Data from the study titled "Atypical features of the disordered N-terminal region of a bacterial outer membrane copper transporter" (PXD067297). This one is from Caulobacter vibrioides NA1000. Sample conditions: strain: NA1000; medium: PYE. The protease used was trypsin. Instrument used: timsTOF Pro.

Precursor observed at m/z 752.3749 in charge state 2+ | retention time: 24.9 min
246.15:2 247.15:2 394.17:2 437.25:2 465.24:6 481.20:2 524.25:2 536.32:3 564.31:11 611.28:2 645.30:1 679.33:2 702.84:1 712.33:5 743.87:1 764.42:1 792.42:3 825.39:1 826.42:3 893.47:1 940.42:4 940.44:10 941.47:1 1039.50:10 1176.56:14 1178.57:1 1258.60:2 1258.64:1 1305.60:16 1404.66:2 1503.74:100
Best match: VVEHVDITSYDAR
Posterior probability: 99%
Also possible: none in contention
Formula: C65H102N18O23
Theoretical neutral mass: 1502.7365 Da
Precursor mass error: -0.8 ppm
Explained intensity: 92%
Bond coverage: 10 of 12
Protein: Deoxyhypusine synthase-like protein (CC_0359, Q9AB72)
Protein positions: 34-46
Species: Caulobacter vibrioides
Neutral mass: 1502.735 Da
Order taken from the database: Y10-D11, A12-R13
Peak annotations: y2 at 246.15; a4 at 437.25; b4 at 465.24; internal EHVD at 481.20; y4 at 524.25; a5 at 536.32; b5 at 564.31; y5 at 611.28; b6 at 679.33; y12^2+ at 702.84; y6 at 712.33; prec-NH3^2+ at 743.87; b7 at 792.42; b8 at 893.47; y8 at 940.44; y9 at 1039.50; y10 at 1176.56; b11 at 1258.60; y11 at 1305.60; y12 at 1404.66; prec at 1503.74